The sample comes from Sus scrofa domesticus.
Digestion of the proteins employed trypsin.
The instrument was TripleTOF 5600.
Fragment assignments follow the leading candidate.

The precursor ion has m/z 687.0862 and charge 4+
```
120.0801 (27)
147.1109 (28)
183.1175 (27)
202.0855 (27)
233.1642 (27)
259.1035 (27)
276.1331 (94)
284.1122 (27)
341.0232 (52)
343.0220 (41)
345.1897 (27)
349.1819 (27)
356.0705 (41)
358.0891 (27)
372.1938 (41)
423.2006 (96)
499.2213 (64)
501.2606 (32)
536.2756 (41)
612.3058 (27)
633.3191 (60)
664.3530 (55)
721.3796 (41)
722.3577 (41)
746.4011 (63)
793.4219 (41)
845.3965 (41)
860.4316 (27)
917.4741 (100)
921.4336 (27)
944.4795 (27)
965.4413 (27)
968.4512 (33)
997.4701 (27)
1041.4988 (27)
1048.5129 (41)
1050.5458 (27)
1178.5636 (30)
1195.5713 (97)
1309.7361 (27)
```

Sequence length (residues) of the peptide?
25 residues long.

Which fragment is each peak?
120.0801 imm. F, 147.1109 y1, 259.1035 b2-NH3, 276.1331 b2, 423.2006 b3, 501.2606 y5-NH3, 633.3191 y6, 664.3530 b5, 721.3796 b6, 746.4011 y7, 860.4316 y8, 917.4741 y9, 921.4336 b8, 968.4512 y18-H2O++, 1041.4988 y20++, 1048.5129 y10, 1178.5636 y11-NH3, 1195.5713 y11

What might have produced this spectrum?
FQFIQGAEESGDKIFMGNLDNSGLK
Assignment confidence: confident, 99%

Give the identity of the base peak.
The ion at m/z 917.4741 is y9, corresponding to the last 9 residues (GNLDNSGLK), charge 1+.

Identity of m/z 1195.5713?
m/z 1195.5713 = y11; the last 11 residues (FMGNLDNSGLK), charge 1+.

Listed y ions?
y1, y6, y7, y8, y9, y10, y11 and y20.

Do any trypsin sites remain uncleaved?
Total missed: 1 (after K13).